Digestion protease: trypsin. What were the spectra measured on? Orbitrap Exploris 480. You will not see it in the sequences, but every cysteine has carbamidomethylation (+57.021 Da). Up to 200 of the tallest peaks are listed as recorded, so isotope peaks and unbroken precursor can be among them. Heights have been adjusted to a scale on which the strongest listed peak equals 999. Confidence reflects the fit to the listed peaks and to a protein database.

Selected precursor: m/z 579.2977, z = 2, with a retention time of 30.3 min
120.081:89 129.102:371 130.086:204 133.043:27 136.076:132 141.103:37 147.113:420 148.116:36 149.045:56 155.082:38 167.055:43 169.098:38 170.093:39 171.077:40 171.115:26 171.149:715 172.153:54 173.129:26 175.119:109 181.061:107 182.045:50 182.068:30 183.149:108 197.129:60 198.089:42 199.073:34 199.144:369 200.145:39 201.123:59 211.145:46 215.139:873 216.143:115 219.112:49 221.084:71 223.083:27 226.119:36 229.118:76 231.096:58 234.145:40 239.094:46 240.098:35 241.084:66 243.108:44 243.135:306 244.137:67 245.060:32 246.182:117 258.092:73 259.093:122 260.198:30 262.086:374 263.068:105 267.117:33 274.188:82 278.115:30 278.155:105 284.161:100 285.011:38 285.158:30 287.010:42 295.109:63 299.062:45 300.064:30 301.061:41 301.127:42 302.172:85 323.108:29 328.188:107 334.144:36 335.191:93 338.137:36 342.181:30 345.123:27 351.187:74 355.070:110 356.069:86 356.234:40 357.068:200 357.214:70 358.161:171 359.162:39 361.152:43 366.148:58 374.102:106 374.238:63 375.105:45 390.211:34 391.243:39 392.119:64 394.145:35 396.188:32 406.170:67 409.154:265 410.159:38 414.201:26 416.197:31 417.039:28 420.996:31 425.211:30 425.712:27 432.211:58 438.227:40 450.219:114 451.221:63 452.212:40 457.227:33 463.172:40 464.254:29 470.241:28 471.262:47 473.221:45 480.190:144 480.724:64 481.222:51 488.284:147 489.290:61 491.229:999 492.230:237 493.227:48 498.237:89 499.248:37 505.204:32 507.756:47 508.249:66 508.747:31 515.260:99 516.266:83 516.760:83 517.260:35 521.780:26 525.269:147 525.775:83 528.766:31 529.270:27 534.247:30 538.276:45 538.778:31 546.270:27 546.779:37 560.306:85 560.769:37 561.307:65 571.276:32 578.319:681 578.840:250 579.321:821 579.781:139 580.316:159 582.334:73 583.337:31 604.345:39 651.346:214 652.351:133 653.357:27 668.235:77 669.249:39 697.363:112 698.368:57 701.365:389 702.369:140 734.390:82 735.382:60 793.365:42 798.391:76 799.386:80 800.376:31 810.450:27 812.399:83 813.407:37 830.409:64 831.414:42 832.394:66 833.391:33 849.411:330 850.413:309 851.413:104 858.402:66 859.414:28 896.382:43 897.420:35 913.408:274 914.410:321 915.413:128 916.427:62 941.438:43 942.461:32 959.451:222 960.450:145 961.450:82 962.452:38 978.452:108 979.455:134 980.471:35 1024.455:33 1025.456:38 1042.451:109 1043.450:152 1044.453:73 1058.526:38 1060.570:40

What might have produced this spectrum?
#1 VVEEPIPCSK (confidence 0.99)

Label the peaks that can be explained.
129.102 [y1-H2O], 130.086 [y1-NH3], 133.043 [imm(C(cam))], 147.113 [y1], 148.116 [y1 13C], 171.149 [a2], 172.153 [a2 13C], 199.144 [b2], 200.145 [b2 13C], 234.145 [y2], 328.188 [b3], 342.181 [y6-H2O++], 345.123 [int PCS], 351.187 [y6++], 457.227 [b4], 473.221 [y4-H2O], 491.229 [y4], 492.230 [y4 13C], 701.365 [y6], 702.369 [y6 13C], 812.399 [y7-H2O], 813.407 [y7-H2O 13C], 830.409 [y7], 831.414 [y7 13C], 941.438 [y8-H2O], 959.451 [y8], 960.450 [y8 13C], 961.450 [y8 13C2], 962.452 [y8 13C3], 1058.526 [y9]
Further peaks fit a co-eluting peptide: LEDM(ox)YNQVK, 2+, precursor 578.27. Ions: 243.135 [b2], 246.182 [y2], 358.161 [b3], 374.238 [y3], 488.284 [y4], 651.346 [y5], 913.408 [y7], 1042.451 [y8]